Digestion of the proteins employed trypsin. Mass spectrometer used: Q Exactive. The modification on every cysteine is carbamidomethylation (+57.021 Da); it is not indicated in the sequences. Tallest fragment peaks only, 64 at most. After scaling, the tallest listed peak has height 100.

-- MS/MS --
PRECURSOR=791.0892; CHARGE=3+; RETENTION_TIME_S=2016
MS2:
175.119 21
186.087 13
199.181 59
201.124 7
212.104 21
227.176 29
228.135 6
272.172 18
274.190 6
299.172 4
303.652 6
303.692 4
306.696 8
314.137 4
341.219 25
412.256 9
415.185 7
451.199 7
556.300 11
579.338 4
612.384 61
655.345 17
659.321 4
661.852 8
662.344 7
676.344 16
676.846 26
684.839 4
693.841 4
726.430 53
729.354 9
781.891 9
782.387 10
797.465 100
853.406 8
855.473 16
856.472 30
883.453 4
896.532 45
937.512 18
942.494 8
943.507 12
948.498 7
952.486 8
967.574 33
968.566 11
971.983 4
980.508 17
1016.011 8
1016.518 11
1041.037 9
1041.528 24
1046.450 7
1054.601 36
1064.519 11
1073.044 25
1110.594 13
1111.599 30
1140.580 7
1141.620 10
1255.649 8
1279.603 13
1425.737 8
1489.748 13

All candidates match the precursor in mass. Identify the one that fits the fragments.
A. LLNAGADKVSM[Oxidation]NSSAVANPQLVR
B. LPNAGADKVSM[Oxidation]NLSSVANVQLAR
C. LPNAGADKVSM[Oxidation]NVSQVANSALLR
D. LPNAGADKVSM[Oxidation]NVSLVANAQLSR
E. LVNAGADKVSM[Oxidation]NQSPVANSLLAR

A
In terms of matched b and y ions, the counts are 19 for A, 2 for B, 2 for C, 2 for D and 1 for E.

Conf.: 0.99
Matched peaks: 175.119 = y1; 186.087 = NA internal; 199.181 = a2; 212.104 = NP internal; 227.176 = b2; 228.135 = LN internal; 274.190 = y2; 299.172 = LNA internal; 306.696 = y5^2; 341.219 = b3; 412.256 = b4; 612.384 = y5; 655.345 = b7; 659.321 = b13^2; 693.841 = b14-H2O^2; 726.430 = y6; 729.354 = b15-H2O^2; 797.465 = y7; 896.532 = y8; 948.498 = y19-CH4SO^2; 967.574 = y9; 971.983 = y19-NH3^2; 980.508 = y19^2; 1016.011 = y20^2; 1016.518 = y20^2 iso1; 1041.037 = b21-NH3^2; 1054.601 = y10; 1064.519 = y21-NH3^2; 1073.044 = y21^2; 1141.620 = y11; 1489.748 = y14